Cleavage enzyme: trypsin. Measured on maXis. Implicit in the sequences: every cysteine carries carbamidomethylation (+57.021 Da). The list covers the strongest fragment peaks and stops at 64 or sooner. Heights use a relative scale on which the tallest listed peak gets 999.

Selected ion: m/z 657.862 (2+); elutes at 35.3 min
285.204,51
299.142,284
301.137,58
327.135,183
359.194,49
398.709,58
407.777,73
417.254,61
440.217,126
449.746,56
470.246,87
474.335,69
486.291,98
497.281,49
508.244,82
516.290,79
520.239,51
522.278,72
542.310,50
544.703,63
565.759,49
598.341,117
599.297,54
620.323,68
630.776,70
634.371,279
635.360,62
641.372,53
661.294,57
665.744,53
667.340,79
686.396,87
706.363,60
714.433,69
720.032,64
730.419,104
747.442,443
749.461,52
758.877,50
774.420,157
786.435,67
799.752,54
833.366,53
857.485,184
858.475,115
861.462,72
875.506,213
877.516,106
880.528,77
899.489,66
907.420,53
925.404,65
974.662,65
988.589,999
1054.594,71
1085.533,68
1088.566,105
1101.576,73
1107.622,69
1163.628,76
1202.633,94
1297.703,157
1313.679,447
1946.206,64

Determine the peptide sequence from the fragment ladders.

Neutral precursor mass: 1313.709 Da, from m/z 657.862 at charge 2+.

y ladder (C-terminus first), start = water + proton (19.018):
y? 474.335: +455.317 = a gap, not read here
y? 634.371: +160.036 = C(+57.02)
y? 747.442: +113.071 = L/I
y? 875.506: +128.064 = Q
y? 988.589: +113.083 = L/I
Whole peptide (MH+) minus the last y ion: 326.13 = tentatively Y + Y

The b ladder begins at 1.007 (a proton) and is read from the N-terminus:
b2 327.135: +326.128 = tentatively Y + Y
b3 440.217: +113.082 = L/I

Combined: [gap 326.128]LQLC[gap 455.317]. These steps give only the mass of each gap. Leu and Ile weigh the same, so both are written L.

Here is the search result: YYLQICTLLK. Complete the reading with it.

326.128 Da is YY, whose residues add up to 326.127.
455.317 Da is TLLK, whose residues add up to 455.311.
Whole peptide: calculated 1313.705 Da, measured 1313.709.

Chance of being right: 0.99
Fragment assignments: a2 at 299.142; b2 at 327.135; b3 at 440.217; y4 at 474.335; y8-17^2 at 486.291; y5 at 634.371; y6-17 at 730.419; y6 at 747.442; y7-18 at 857.485; y7-17 at 858.475; y7 at 875.506; b7-17 at 925.404; y8 at 988.589